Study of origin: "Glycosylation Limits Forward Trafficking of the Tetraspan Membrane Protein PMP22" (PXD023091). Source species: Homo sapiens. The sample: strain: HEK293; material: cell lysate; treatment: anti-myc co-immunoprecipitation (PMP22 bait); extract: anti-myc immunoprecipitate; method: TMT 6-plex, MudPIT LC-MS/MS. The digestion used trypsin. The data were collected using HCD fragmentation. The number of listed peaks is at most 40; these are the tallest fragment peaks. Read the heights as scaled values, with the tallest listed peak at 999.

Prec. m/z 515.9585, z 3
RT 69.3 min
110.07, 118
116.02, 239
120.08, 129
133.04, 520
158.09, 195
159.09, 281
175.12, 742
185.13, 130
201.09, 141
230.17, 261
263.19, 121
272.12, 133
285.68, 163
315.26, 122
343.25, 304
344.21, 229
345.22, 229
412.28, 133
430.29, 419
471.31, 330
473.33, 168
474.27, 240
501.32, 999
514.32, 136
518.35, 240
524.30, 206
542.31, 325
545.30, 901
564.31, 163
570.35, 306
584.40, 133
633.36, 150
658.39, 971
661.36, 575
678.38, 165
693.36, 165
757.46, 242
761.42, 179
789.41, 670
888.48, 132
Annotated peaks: Imm-C(cam) = 133.04; y1-NH3+ = 158.09; y1+ = 175.12; int(IA) = 185.13; int(AE) = 201.09; cleaved tag = 230.17; int(AEA) = 272.12; a1+ = 315.26; b1+ = 343.25; y3+ = 345.22; b2-H2O+ = 412.28; b2+ = 430.29; a3+ = 473.33; y4+ = 474.27; b3+ = 501.32; y5+ = 545.30; a4+ = 633.36; y6+ = 658.39; b4+ = 661.36; y7+ = 757.46; a5+ = 761.42; b5+ = 789.41; b6+ = 888.48
Best candidate: [+229.1629]-ISAC[+57.0215]QVIAEAVR
Chance of being right: 0.99
Precursor error: -0.7 ppm
Matched intensity: 71%
Cleavages seen: 10 of 11
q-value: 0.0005
Source protein: T-complex protein 1 subunit eta (CCT7, Q99832)
Residues: 26-37
Precursor neutral mass: 1544.854 Da
Termini: one end was not made by the enzyme
Residues whose order the peaks leave open: A10-V11